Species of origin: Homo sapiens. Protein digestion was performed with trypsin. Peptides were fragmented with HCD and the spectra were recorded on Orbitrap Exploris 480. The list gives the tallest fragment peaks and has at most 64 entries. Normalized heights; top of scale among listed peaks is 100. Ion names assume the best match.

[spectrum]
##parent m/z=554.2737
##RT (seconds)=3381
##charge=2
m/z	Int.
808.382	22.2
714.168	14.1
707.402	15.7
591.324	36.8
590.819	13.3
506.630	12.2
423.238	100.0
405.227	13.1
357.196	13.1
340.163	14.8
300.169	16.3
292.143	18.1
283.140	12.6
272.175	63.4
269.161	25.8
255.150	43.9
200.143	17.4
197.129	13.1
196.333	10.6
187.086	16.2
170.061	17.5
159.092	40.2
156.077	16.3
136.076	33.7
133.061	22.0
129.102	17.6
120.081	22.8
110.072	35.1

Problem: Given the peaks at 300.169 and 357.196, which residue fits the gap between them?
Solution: For a gap of 57.027, the match is glycine (G), with residue mass 57.021.

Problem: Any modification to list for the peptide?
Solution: Modified: yes (carbamidomethylation on C4).

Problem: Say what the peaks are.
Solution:
110.072 → immonium H
159.092 → immonium W
269.161 → y2
272.175 → a2
292.143 → int. PGH
300.169 → b2
357.196 → b3
405.227 → y4-18
423.238 → y4
591.324 → y6
808.382 → y8

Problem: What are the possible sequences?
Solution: WLGC(+57.02)PAPGHL
Probability correct: 99%

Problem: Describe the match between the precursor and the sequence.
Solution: Calculated m/z: 554.2738; error: -0.3 ppm.

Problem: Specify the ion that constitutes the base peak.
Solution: m/z 423.238 = y4; the last 4 residues (PGHL), charge 1+.

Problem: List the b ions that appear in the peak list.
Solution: b2 and b3.